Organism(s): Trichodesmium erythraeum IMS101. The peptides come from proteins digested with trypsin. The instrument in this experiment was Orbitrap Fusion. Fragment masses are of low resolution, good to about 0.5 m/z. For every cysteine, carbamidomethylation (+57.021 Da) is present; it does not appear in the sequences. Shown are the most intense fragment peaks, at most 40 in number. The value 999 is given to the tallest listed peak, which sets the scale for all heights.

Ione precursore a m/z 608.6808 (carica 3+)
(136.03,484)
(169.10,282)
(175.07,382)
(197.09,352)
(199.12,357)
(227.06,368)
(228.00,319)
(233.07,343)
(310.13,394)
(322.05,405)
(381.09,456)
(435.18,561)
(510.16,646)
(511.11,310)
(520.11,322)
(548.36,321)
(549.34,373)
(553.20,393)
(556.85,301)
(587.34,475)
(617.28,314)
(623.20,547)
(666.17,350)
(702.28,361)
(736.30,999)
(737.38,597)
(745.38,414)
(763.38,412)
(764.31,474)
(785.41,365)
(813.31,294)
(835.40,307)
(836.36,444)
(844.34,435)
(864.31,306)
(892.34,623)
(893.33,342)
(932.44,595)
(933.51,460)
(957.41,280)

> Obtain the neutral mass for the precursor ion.
In daltons, 1823.021, from (m/z − 1.00728) × 3.

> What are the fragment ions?
310.13 [y2 +YK] | 381.09 [y3 +A] | 510.16 [y4 +E] | 623.20 [y5 +I] | 736.30 [y6 +L] | 835.40 [y7 +V] | 932.44 [y8 +P] | 764.31 [y13^2] | 227.06 [b2 +IL] | 435.18 [b4 +AH] | 548.36 [b5 +L] | 763.38 [b7 +SQ] | 892.34 [b8 +E] | 617.28 [b6-H2O] | 745.38 [b7-H2O] | 199.12 [a2] | 136.03 [Y immonium] | 737.38 [y6 isotope] | 893.33 [b8 isotope]

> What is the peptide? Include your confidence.
ILAHLSQEPVLIEAYK (99%)

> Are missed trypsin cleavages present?
The peptide contains none.

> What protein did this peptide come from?
DNA polymerase I (Tery_0546, Q118S8), residues 816 to 831.